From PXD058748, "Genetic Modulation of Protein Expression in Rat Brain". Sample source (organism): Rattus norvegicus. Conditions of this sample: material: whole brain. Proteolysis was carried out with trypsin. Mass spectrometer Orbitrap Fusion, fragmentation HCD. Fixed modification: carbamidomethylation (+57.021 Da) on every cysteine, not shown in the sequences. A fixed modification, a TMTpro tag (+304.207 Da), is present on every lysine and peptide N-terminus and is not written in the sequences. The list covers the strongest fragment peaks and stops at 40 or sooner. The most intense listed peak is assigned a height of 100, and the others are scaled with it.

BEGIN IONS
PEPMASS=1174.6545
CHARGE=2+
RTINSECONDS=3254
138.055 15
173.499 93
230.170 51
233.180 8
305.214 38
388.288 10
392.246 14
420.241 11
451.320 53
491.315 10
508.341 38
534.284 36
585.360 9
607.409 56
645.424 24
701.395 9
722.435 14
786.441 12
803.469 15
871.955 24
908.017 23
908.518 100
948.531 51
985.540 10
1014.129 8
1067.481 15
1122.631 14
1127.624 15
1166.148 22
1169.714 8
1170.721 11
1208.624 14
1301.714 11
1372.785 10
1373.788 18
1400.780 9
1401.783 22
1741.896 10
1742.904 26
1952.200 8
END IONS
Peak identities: y1 = 451.320 | y2 = 508.341 | y3 = 607.409 | y4 = 722.435 | y6 = 948.531 | y14^2 = 908.017 | b2 = 534.284 | b4 = 803.469 | b9 = 1301.714 | b10 = 1400.780 | b13 = 1741.896 | y2-17 = 491.315 | b4-17 = 786.441 | a10 = 1372.785 | precursor-17^2 = 1166.148 | whole tag = 305.214
Hits:
- NDIRPLSNSVPEDVGK, 0.99
Modifications: only the fixed ones | Chemical formula: C89[13C]14H172N24[15N]4O33 | Error: -2.1 ppm | Backbone bonds with an ion: 8 of 15 | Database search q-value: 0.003 | Protein match: Small glutamine-rich tetratricopeptide repeat-containing protein beta (Sgtb, Q80W98) | Location: 69-84 | Organism: Rattus norvegicus | Precursor neutral mass: 2347.294 Da | Residues the ladder does not order: N1-D2, I3-R4, P5-S9, P11-E12